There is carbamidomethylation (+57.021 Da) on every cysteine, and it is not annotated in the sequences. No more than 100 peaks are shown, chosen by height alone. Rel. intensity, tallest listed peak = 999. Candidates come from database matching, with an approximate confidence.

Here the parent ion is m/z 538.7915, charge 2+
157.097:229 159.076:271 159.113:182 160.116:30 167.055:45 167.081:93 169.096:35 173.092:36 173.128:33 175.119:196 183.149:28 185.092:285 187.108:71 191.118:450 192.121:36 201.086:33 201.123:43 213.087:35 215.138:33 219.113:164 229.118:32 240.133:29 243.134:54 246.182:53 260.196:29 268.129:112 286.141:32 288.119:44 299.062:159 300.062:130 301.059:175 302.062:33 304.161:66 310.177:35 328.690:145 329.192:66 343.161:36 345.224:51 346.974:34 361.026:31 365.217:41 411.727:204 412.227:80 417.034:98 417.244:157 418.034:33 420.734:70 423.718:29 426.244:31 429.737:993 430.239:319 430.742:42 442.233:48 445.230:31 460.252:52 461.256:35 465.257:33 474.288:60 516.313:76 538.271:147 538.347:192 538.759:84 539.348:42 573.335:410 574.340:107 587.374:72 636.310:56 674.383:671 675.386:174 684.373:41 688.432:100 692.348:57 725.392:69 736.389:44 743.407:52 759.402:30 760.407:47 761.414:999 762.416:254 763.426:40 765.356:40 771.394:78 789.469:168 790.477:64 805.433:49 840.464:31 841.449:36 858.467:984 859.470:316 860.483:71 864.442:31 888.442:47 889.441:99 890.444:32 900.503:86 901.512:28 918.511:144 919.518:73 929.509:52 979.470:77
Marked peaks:
y1: 175.12
y2: 304.16
y3: 417.24
y4: 516.31
y5: 573.34
y6: 674.38
y7: 761.41
y8: 858.47
y8^2: 429.74
y9: 929.51
y9^2: 465.26
b2: 219.11
y6-H2O^2: 328.69
y7-H2O: 743.41
y8-H2O: 840.46
y8-H2O^2: 420.73
a2: 191.12
internal GV: 157.10
internal TG: 159.08
internal PS-H2O: 167.08
internal AP: 169.10
internal PS: 185.09
internal IE-CO: 215.14
internal IE: 243.13
internal PST-H2O: 268.13
internal PST: 286.14
internal PSTG: 343.16
a2 iso1: 192.12
y6-H2O^2 iso1: 329.19
y8^2 iso1: 430.24
y8^2 iso2: 430.74
y5 iso1: 574.34
y6 iso1: 675.39
y7 iso1: 762.42
y7 iso2: 763.43
y8 iso1: 859.47
Candidate: FAPSTGVIER - 99%
Modifications: none
Formula: C48H77N13O15
Monoisotopic mass: 1075.5662 Da
Mass error: +2.1 ppm
Protein's organism: Aquifex aeolicus
Precursor neutral mass: 1075.568 Da
Peptide ends: one end was not made by the enzyme
Residues the ladder does not order: none

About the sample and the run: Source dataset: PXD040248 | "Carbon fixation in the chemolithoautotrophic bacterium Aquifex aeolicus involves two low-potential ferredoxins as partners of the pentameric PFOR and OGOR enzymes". Organism(s): Aquifex aeolicus. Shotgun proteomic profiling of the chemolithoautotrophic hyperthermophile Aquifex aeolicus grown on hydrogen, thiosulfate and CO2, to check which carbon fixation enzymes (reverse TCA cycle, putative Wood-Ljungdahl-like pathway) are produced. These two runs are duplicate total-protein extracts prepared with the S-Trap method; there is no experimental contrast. Recorded for this sample: strain: VF5; material: cells; medium: SME mineral medium with thiosulfate under H2/CO2; time: late exponential phase; extract: total protein extract (5% SDS), S-Trap digestion. Protein digestion was performed with trypsin. The spectra come from Q Exactive, and fragmentation was by HCD.